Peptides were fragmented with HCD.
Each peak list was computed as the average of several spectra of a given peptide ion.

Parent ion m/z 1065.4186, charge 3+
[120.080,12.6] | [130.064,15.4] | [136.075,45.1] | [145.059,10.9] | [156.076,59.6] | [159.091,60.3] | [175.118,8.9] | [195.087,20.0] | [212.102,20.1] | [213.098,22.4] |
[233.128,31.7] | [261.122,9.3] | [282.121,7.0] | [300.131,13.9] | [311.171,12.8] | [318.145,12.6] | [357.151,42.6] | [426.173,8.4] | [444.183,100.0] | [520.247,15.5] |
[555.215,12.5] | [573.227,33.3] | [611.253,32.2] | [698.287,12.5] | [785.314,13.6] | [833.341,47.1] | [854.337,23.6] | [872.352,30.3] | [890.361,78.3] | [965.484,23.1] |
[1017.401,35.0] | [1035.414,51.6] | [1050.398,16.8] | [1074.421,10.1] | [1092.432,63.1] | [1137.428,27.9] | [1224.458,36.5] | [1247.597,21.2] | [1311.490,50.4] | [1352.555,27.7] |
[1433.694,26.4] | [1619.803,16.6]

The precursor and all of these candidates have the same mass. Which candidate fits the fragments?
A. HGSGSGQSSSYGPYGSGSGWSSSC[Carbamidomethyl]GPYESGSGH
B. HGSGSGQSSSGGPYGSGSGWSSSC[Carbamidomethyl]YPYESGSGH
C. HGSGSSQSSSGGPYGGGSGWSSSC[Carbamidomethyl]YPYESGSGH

A: HGSGSGQSSSYGPYGSGSGWSSSC[Carbamidomethyl]GPYESGSGH.

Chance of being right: 99%
Marked peaks: 136.075 [immonium Y], 145.059 [int(GS)], 156.076 [y1], 159.091 [immonium W], 195.087 [b2], 213.098 [y2], 233.128 [int(PY-CO)], 261.122 [int(PY)], 282.121 [b3], 300.131 [y3], 318.145 [int(YGP)], 357.151 [y4], 426.173 [b5], 444.183 [y5], 555.215 [y6-H2O], 573.227 [y6], 611.253 [b7], 698.287 [b8], 785.314 [b9], 833.341 [y8], 854.337 [b10-H2O], 872.352 [b10], 890.361 [y9], 1017.401 [b11-H2O], 1035.414 [b11], 1050.398 [y10], 1074.421 [b12-H2O], 1092.432 [b12], 1137.428 [y11], 1224.458 [y12], 1311.490 [y13], 1352.555 [b14]